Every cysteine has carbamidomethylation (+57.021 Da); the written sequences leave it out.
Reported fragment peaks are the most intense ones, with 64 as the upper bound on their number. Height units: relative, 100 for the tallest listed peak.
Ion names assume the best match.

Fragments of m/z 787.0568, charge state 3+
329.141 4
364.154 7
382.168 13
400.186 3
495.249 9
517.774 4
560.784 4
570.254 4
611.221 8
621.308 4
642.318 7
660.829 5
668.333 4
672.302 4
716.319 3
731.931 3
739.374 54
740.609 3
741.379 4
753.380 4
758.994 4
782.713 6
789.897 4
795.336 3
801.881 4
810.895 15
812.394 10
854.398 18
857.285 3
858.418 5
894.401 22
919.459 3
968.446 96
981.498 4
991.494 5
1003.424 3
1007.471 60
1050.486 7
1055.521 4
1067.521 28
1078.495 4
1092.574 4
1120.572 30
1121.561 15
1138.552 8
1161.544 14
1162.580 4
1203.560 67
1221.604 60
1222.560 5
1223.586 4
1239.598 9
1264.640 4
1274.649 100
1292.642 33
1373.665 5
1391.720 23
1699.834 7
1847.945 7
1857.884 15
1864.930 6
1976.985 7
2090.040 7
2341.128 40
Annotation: y3 382.168, y4 495.249, b10(2+) 560.784, y5 642.318, y12-NH3(2+) 668.333, y6 739.374, b14(2+) 753.380, b7 795.336, b15-H2O(2+) 801.881, b15(2+) 810.895, y7 854.398, b8 894.401, y8 968.446, b9 1007.471, y9-NH3 1050.486, y9 1067.521, b10 1120.572, y10 1138.552, b11 1221.604, y11-NH3 1222.560, y11 1239.598, b12-H2O 1274.649, b12 1292.642, b13 1391.720, b16-H2O 1699.834, b17 1864.930, b19-NH3 2090.040
ID: NAIEHDDVLITAVNDPFIEPH (99%)
Mods: none
Calculated monoisotopic mass: 2358.1492 Da
Matched intensity: 68%
Backbone bonds with an ion: 12 of 20
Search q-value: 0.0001
Protein match: Glyceraldehyde-3-phosphate dehydrogenase (PDIGIT_LOCUS4176, A0A9W4U990)
Protein positions: 20-40
Measured neutral mass: 2358.149 Da
Cleavage: one end was not made by the enzyme
Stretches of unproven order: N1-D7, E19-H21

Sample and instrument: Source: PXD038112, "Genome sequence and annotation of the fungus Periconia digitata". This one is from Periconia digitata. Experimental condition: strain: Y3 (CNCM I-4278); material: mycelium. Digested with trypsin. The spectra were recorded on timsTOF Pro.